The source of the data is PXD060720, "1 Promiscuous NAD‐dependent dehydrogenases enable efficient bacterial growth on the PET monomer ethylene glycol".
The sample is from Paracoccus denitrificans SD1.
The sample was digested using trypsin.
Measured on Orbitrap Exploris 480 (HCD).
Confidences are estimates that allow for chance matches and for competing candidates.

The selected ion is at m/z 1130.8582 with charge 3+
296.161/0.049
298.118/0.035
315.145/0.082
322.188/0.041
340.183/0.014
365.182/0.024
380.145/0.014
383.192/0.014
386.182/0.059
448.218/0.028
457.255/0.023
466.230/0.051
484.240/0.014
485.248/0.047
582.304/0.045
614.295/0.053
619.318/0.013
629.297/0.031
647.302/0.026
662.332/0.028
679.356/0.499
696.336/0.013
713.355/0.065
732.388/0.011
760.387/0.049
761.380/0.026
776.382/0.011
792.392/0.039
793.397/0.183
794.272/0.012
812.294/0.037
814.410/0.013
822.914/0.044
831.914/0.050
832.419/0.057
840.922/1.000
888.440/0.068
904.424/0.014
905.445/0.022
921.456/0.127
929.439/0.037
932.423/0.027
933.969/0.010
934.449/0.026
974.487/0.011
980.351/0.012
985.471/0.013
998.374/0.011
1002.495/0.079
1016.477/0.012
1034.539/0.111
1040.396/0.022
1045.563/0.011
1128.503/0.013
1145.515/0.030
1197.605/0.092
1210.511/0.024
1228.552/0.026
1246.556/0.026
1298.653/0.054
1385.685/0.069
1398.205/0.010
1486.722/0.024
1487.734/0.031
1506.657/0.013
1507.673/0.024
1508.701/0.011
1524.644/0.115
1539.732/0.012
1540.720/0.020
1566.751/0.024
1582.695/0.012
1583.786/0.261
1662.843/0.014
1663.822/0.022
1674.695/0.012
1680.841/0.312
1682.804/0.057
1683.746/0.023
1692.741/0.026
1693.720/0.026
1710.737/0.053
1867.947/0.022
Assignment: WQAVEVTDSETYDWPPTSTYIQNPPYFR - confident
Mods: none
Elemental formula: C157H216N36O49
Monoisotopic mass: 3389.5517 Da
Mass error: +0.3 ppm
Share of listed intensity explained: 83%
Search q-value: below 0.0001
Protein's organism: Paracoccus denitrificans
Observed mass: 3389.553 Da
Order not fixed by the main ion series: W1-Q2, Y12-D13, P25-Y26, F27-R28
Annotation: PPT internal at 296.16, b2-NH3 at 298.12, b2 at 315.15, y2 at 322.19, y5++ at 340.18, TYD internal at 380.15, PPTS internal at 383.19, b3 at 386.18, a4 at 457.26, PPTST internal at 484.24, b4 at 485.25, y4 at 582.30, b5 at 614.30, PPTSTY internal at 647.30, y5-NH3 at 662.33, y5 at 679.36, b6-NH3 at 696.34, b6 at 713.36, y6-NH3 at 776.38, y13++ at 792.39, y6 at 793.40, b7 at 814.41, y14-H2O++ at 831.91, y14-NH3++ at 832.42, y14++ at 840.92, y7-NH3 at 904.42, y7 at 921.46, b8 at 929.44, y15++ at 933.97, b9 at 1016.48, y8 at 1034.54, b10-NH3 at 1128.50, b10 at 1145.52, y9 at 1197.61, b11-H2O at 1228.55, b11 at 1246.56, y10 at 1298.65, y11 at 1385.69, y12 at 1486.72, y12 M+1 at 1487.73, b13-H2O at 1506.66, b13-H2O M+1 at 1507.67, b13 at 1524.64, y13-NH3 at 1566.75, y13 at 1583.79, y14-H2O at 1662.84, y14-NH3 at 1663.82, y14 at 1680.84, b14-H2O at 1692.74, b14-NH3 at 1693.72, b14 at 1710.74